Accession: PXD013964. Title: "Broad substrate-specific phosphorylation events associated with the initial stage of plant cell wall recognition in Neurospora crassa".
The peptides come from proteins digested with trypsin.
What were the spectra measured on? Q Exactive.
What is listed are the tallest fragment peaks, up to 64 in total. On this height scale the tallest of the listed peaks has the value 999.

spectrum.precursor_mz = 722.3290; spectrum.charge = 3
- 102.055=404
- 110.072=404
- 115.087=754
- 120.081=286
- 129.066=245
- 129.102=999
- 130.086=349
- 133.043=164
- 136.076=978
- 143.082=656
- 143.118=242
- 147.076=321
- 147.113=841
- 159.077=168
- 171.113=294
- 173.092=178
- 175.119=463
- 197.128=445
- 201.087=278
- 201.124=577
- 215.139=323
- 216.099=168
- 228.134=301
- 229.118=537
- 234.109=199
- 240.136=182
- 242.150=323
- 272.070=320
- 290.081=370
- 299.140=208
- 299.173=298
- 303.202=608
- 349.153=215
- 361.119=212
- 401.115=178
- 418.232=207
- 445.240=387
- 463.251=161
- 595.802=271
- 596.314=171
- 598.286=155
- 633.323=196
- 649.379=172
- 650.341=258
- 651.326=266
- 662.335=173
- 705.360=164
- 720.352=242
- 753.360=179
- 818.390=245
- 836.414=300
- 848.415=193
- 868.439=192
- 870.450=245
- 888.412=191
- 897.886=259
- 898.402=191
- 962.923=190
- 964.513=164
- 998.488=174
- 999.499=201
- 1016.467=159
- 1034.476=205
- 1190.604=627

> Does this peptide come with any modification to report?
Yes, it bears carbamidomethylation on C5.

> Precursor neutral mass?
2163.965 Da, found by subtracting 1.00728 from the m/z and multiplying the difference by 3.

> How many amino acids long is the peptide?
20 residues long.

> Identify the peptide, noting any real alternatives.
AAVEC[Carbamidomethyl]EADEPEKDGFVDGVK, probability 0.99

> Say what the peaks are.
y1-H2O 129.102 | y1 147.113 | a2 115.087 | b2 143.082 | y11 1190.604 | y3 303.202 | Imm-E 102.055 | y1-NH3 130.086 | b3 242.150 | y8 836.414 | Imm-F 120.081 | y11 2+ 595.802 | y12-H2O 2+ 651.326 | y16 2+ 897.886 | internal C[Carbamidomethyl]EA 361.119 | y4 418.232 | y14 2+ 753.360 | Imm-C(cam) 133.043 | y9 964.513

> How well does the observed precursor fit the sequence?
The theoretical value, m/z 722.3283, yields a relative error of +1.0 ppm.

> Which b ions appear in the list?
b2 and b3.

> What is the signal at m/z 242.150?
For m/z 242.150, the assignment is b3: the first 3 residues (AAV), charge 1+.